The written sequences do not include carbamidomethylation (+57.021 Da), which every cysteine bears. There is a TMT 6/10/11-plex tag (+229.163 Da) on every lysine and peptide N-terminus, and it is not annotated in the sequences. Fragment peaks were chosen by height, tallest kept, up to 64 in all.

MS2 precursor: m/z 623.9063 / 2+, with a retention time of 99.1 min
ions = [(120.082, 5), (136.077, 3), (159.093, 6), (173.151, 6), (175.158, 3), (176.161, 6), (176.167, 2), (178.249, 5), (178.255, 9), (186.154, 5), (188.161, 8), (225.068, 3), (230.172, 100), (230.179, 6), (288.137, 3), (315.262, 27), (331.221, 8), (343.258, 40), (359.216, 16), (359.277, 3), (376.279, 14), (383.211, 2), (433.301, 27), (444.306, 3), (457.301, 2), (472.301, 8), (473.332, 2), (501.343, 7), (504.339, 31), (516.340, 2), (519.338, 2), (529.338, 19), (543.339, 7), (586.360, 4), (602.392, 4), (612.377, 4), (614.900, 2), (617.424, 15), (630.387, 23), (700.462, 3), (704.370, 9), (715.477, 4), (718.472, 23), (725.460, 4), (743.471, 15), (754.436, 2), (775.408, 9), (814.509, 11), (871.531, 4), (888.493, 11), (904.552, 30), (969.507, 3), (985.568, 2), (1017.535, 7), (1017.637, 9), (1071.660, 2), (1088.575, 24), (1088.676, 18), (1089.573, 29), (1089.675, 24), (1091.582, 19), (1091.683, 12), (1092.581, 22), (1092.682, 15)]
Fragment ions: 159.093 -> immonium W, 230.172 -> cleaved tag, 288.137 -> int WT, 315.262 -> a1, 343.258 -> b1, 376.279 -> y1, 433.301 -> y2, 501.343 -> a2, 504.339 -> y3, 529.338 -> b2, 602.392 -> a3, 612.377 -> b3-H2O, 614.900 -> p-H2O^2, 617.424 -> y4, 630.387 -> b3, 700.462 -> y5-H2O, 715.477 -> a4, 718.472 -> y5, 725.460 -> b4-H2O, 743.471 -> b4, 814.509 -> b5, 871.531 -> b6, 904.552 -> y6
Proposed sequence: LWTLAGK, very strong
Mods: only the fixed ones; Calculated mass: 1245.7851 Da; Precursor error: +10.4 ppm; Explained intensity: 55%; Bond coverage: 6 of 6; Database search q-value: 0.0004; Order not fixed by the main ion series: none

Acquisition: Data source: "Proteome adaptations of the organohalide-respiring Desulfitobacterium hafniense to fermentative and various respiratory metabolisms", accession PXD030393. Source organism: Desulfitobacterium hafniense DCB-2. Sample details: strain: DCB-2; material: cells; extract: OFF-Gel peptide fraction; fraction: 12. Digestion protease: trypsin. Measured on Orbitrap Fusion Lumos (HCD).